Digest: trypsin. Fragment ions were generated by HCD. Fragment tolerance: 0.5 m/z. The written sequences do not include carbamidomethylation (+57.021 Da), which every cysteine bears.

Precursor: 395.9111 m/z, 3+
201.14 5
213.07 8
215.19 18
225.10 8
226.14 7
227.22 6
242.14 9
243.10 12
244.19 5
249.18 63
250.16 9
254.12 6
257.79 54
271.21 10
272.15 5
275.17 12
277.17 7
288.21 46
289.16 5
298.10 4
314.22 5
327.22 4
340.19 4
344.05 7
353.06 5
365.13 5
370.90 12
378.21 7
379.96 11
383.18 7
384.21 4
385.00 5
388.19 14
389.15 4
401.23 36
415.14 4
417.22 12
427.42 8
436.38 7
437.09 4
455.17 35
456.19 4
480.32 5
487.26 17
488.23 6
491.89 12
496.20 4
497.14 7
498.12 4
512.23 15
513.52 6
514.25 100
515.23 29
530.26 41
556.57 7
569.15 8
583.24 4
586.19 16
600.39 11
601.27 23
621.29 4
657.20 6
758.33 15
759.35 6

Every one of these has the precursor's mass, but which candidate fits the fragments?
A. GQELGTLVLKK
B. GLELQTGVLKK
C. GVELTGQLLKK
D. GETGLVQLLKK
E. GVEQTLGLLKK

A, which is GQELGTLVLKK. Matched b and y ions: 9 for A, 4 for B, 4 for C, 4 for D and 3 for E.

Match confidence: 0.98
Ion assignments: 487.26: y4, 586.19: b6, 758.33: y7, 388.19: y3, 491.89: y9-H2O^2, 243.10: b5^2, 275.17: y2, 600.39: y5, 379.96: y7^2, 436.38: y8^2, 759.35: y7 iso1, 488.23: y4 iso1, 389.15: y3 iso1